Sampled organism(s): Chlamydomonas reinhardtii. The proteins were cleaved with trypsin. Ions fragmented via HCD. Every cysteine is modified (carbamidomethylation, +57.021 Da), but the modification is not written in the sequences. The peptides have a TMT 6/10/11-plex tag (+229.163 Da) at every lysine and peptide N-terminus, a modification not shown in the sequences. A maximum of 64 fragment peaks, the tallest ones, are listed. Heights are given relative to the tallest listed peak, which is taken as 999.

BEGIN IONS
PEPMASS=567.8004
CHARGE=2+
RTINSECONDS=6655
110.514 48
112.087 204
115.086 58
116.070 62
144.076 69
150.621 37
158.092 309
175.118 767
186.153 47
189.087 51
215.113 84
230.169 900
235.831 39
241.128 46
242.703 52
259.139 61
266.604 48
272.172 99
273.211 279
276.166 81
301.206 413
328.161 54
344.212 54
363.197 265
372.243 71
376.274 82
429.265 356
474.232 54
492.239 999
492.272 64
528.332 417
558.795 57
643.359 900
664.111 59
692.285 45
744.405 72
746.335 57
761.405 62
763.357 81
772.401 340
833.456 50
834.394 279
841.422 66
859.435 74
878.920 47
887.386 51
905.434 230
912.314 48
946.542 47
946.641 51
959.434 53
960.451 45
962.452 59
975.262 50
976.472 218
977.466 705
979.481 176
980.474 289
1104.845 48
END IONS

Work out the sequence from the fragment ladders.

The precursor at m/z 567.8004, charge 2+, has a neutral mass of 1133.586 Da.

Beginning at water plus a proton (19.018), read the y ions from the C-terminus:
y1 175.118: +156.100 = R
y2 276.166: +101.048 = T
y3 363.197: +87.031 = S
y4 492.239: +129.042 = E
y 763.357: +271.118 = possibly D + R (order not shown)
y 834.394: +71.037 = A
Mass difference, last y ion to MH+: 300.20 = A with the terminal +229.16

b series (read from the N-terminus; start 1.007, a proton):
b1 301.206: +300.199 = A with the terminal +229.16
b2 372.243: +71.037 = A
b3 429.265: +57.022 = G
b4 528.332: +99.067 = V
b5 643.359: +115.027 = D
b6 772.401: +129.042 = E
b7 859.435: +87.034 = S
Delta (MH+ - H2O - last b): 257.15 = possibly R + T (order not shown)

The matched sequence, AAGVDESTR, has a theoretical mass of 1133.588 Da.

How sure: near certain
Peak labels:
- 492.24: y4+
- 230.17: tag ion
- 643.36: b5+
- 175.12: y1+
- 528.33: b4+
- 301.21: b1+
- 429.27: b3+
- 772.40: b6+
- 158.09: y1-NH3+
- 273.21: a1+
- 834.39: y8+
- 363.20: y3+
- 112.09: Imm-R-NH3
- 276.17: y2+
- 763.36: y7+
- 859.44: b7+
- 744.41: a6+
- 372.24: b2+
- 841.42: b7-H2O+
- 259.14: y2-NH3+
- 746.34: y7-NH3+
- 558.80: precursor-H2O++
- 474.23: y4-H2O+
- 189.09: internal-ST